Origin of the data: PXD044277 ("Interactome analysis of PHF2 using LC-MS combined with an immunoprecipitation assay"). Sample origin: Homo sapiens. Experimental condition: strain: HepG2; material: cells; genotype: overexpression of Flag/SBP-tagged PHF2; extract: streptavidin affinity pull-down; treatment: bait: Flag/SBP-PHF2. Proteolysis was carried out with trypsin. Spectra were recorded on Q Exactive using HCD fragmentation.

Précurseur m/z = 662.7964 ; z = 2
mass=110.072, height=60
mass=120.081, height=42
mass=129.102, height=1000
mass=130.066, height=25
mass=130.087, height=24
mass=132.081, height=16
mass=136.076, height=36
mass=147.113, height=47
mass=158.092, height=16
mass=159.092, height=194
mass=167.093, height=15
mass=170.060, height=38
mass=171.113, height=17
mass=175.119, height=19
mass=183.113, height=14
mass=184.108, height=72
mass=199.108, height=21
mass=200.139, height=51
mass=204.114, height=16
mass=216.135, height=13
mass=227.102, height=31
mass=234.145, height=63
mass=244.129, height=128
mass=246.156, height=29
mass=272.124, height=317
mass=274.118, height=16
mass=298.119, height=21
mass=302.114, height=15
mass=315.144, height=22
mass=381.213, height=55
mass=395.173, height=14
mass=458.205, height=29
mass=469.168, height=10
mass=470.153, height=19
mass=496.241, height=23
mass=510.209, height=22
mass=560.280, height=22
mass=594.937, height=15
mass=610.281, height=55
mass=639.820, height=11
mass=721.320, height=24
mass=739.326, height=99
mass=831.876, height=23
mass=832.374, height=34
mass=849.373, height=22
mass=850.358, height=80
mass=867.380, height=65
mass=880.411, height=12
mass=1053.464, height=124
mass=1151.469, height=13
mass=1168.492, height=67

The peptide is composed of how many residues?
Peptide length = 10 residues.

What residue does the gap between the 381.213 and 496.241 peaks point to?
Observed 115.028, residue mass 115.027, matched to aspartate (D).

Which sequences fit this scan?
1. (cam)-VDWQENDFSK	85%

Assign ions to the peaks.
129.102	a1
272.124	b2
159.092	imm W
244.129	a2
1053.464	y8
739.326	y6
850.358	y7-NH3
1168.492	y9
867.380	y7
234.145	y2
610.281	y5
381.213	y3
147.113	y1
120.081	imm F
458.205	b3
130.087	y1-NH3
721.320	y6-H2O
496.241	y4
315.144	internal-WQ
849.373	y7-H2O
274.118	internal-DW-CO
302.114	internal-DW
216.135	y2-H2O
1151.469	y9-NH3

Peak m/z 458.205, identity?
That peak, m/z 458.205, is b3: the first 3 residues (VDW), charge 1+.

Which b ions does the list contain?
b2 and b3.

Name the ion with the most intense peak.
Peak at m/z 129.102, assigned a1: the first residue (V), charge 1+, minus CO.